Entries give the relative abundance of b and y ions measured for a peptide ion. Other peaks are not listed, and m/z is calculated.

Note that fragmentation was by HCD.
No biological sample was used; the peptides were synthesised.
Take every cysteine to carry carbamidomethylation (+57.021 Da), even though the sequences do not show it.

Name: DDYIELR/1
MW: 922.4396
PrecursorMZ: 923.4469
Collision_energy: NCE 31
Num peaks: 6
175.119 17 y1
288.203 43 y2
394.124 14 b3
636.251 13 b5
693.393 100 y5
808.420 29 y6

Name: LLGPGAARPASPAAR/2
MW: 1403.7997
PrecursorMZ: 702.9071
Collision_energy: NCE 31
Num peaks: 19
175.119 100 y1
227.175 14 b2
246.156 6 y2
284.197 8 b3
414.246 12 y4
501.278 7 y5
509.308 6 b6
561.312 18 y12^2
580.333 7 b13^2
580.345 7 b7
589.823 35 y13^2
615.851 6 b14^2
646.365 13 y14^2
669.368 88 y7
736.446 31 b8
904.536 7 b10
991.568 12 b11
1159.658 6 b13
1230.695 44 b14

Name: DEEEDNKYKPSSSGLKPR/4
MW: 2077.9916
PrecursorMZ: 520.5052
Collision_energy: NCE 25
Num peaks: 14
175.119 1 y1
245.077 26 b2
272.172 3 y2
310.179 4 y9^3
374.119 5 b3
400.267 2 y3
464.764 28 y9^2
487.944 6 y13^3
526.286 11 y14^3
528.812 5 y10^2
569.300 32 y15^3
612.315 100 y16^3
655.329 4 y17^3
1023.390 3 b8

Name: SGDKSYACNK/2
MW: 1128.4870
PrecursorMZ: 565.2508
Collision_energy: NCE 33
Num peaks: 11
145.061 20 b2
147.113 83 y1
260.088 28 b3
261.156 49 y2
421.186 28 y3
435.711 36 y7^2
475.215 25 b5
492.223 30 y4
655.287 35 y5
709.315 28 b7
742.319 100 y6

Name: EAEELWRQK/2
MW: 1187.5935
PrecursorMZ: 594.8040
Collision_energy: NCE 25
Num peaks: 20
147.113 17 y1
201.087 27 b2
275.171 10 y2
330.130 22 b3
365.722 9 y5^2
430.243 24 y6^2
431.272 44 y3
459.172 23 b4
494.764 66 y7^2
521.751 2 b8^2
530.283 67 y8^2
572.256 17 b5
617.352 100 y4
730.436 56 y5
758.336 5 b6
859.478 40 y6
914.437 17 b7
988.521 32 y7
1042.495 18 b8
1059.558 2 y8

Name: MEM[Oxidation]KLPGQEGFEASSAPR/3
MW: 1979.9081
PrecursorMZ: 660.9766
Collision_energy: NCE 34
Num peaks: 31
172.108 6 y3^2
175.119 10 y1
259.140 2 y5^2
261.090 18 b2
272.172 19 y2
343.209 14 y3
408.126 12 b3
430.241 27 y4
466.222 2 b8^2
517.273 65 y5
530.744 4 b9^2
536.221 11 b4
559.254 7 b10^2
588.310 100 y6
632.789 1 b11^2
649.305 29 b5
666.813 15 y13^2
717.353 71 y7
723.355 2 y14^2
746.358 3 b6
787.402 3 y15^2
803.379 3 b7
860.920 3 y16^2
864.421 23 y8
921.442 51 y9
931.438 6 b8
1050.485 23 y10
1117.502 6 b10
1235.565 6 y12
1332.618 28 y13
1445.702 2 y14

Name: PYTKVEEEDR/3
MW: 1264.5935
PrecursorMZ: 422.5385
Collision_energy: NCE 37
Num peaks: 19
175.119 79 y1
245.637 1 b4^2
261.123 18 b2
290.146 49 y2
295.171 2 b5^2
339.140 1 y5^2
362.171 11 b3
419.188 33 y3
424.213 1 b7^2
452.722 16 y7^2
490.266 2 b4
503.246 5 y8^2
548.231 48 y4
584.778 2 y9^2
589.334 1 b5
677.274 84 y5
776.342 100 y6
904.437 23 y7
1005.485 7 y8